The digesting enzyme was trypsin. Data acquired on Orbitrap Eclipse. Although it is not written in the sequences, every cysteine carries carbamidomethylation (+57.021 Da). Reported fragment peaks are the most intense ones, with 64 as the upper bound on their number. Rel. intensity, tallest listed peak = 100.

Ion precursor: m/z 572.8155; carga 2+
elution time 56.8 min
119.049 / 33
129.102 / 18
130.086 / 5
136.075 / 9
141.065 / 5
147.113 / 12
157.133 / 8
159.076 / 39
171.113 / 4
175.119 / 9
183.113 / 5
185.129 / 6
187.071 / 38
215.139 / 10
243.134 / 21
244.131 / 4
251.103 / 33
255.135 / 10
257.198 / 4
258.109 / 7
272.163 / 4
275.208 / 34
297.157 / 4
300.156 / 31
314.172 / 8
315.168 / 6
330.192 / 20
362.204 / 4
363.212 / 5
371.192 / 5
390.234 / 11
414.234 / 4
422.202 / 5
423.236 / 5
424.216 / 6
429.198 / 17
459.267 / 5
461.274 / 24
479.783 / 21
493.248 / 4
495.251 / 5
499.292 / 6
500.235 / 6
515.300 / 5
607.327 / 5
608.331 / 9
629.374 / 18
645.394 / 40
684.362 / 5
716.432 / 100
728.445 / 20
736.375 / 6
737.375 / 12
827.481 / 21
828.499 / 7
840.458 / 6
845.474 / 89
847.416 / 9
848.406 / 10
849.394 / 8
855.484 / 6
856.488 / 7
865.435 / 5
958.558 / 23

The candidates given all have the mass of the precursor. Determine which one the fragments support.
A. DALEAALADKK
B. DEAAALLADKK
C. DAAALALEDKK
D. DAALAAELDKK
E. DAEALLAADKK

A - DALEAALADKK.

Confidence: 99%
Peak labels: 129.102 y1-H2O, 130.086 y1-NH3, 147.113 y1, 157.133 internal AL-CO, 159.076 a2, 185.129 internal AL, 187.071 b2, 215.139 internal LE-CO, 243.134 internal LE, 244.131 internal DK, 257.198 y2-H2O, 272.163 a3, 275.208 y2, 300.156 b3, 314.172 internal ALE, 315.168 internal ADK, 371.192 internal ALAD, 390.234 y3, 414.234 y8-H2O^2, 423.236 y8^2, 429.198 b4, 461.274 y4, 479.783 y9^2, 500.235 b5, 515.300 y10^2, 645.394 y6, 684.362 b7, 716.432 y7, 845.474 y8, 958.558 y9